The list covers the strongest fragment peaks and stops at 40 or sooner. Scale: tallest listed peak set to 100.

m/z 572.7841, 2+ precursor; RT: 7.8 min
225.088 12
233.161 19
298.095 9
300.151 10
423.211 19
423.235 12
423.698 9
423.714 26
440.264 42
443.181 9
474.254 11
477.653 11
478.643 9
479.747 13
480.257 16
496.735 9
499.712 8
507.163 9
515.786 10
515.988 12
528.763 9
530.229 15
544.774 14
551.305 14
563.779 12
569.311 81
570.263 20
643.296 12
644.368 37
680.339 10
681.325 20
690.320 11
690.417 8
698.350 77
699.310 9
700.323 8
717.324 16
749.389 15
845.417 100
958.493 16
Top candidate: GEIFEEHRK (confident)
Modified residues: none
Precursor mass error: -11.9 ppm
Bond coverage: 5 of 8
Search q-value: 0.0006
Neutral mass: 1143.554 Da
Stretches of unproven order: G1-E2, H7-K9
Fragment assignments:
225.088 12 "?"
233.161 19 "?"
298.095 9 "?"
300.151 10 "b3"
423.211 19 "y6++"
423.235 12 "y3-NH3"
423.698 9 "?"
423.714 26 "?"
440.264 42 "y3"
443.181 9 "?"
474.254 11 "?"
477.653 11 "?"
478.643 9 "?"
479.747 13 "y7++"
480.257 16 "?"
496.735 9 "?"
499.712 8 "?"
507.163 9 "?"
515.786 10 "?"
515.988 12 "?"
528.763 9 "?"
530.229 15 "?"
544.774 14 "?"
551.305 14 "y4-H2O"
563.779 12 "precursor-H2O++"
569.311 81 "y4"
570.263 20 "?"
643.296 12 "?"
644.368 37 "?"
680.339 10 "y5-H2O"
681.325 20 "y5-NH3"
690.320 11 "?"
690.417 8 "?"
698.350 77 "y5"
699.310 9 "?"
700.323 8 "?"
717.324 16 "?"
749.389 15 "?"
845.417 100 "y6"
958.493 16 "y7"

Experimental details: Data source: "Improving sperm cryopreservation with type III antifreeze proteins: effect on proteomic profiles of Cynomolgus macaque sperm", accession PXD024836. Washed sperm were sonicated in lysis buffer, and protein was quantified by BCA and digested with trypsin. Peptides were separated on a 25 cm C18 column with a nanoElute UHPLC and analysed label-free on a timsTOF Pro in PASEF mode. Conditions of this sample: organism: Macaca fascicularis; material: sperm. The proteins had been digested by trypsin. Instrument: timsTOF Pro.